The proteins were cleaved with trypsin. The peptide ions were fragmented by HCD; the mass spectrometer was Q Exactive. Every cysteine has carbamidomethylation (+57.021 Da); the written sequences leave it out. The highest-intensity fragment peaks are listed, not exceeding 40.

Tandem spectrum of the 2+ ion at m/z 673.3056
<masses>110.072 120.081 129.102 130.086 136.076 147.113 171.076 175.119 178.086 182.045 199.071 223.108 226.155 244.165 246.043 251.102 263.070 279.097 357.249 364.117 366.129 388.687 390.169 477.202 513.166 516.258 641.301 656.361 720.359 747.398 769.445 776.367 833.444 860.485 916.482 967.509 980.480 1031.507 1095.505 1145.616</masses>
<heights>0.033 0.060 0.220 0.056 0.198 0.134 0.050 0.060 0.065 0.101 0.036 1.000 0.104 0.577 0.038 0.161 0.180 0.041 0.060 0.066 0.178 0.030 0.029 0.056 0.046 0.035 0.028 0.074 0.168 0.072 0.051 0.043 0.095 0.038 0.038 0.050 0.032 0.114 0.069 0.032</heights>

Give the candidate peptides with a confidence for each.
#1 SYDM(+15.99)LSM(+15.99)ELPK (confident, 99%)

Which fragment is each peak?
a2 223.108 | y2 244.165 | y1-H2O 129.102 | immonium Y 136.076 | internal DM(+15.99) 263.070 | b3 366.129 | y6 720.359 | b2 251.102 | y1 147.113 | y9-CH4SO 1031.507 | y2-H2O 226.155 | y7 833.444 | y6-CH4SO 656.361 | y9 1095.505 | internal SM(+15.99)E 364.117 | y3 357.249 | internal LSM(+15.99)E 477.202 | y1-NH3 130.086 | y7-CH4SO 769.445 | b4 513.166 | internal YD 279.097 | y8-CH4SO 916.482 | y8 980.480 | internal M(+15.99)EL 390.169 | p-CH4SO++ 641.301

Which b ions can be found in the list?
b2, b3 and b4.

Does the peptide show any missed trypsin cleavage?
No missed cleavages.

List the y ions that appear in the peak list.
y1, y2, y3, y6, y7, y8 and y9.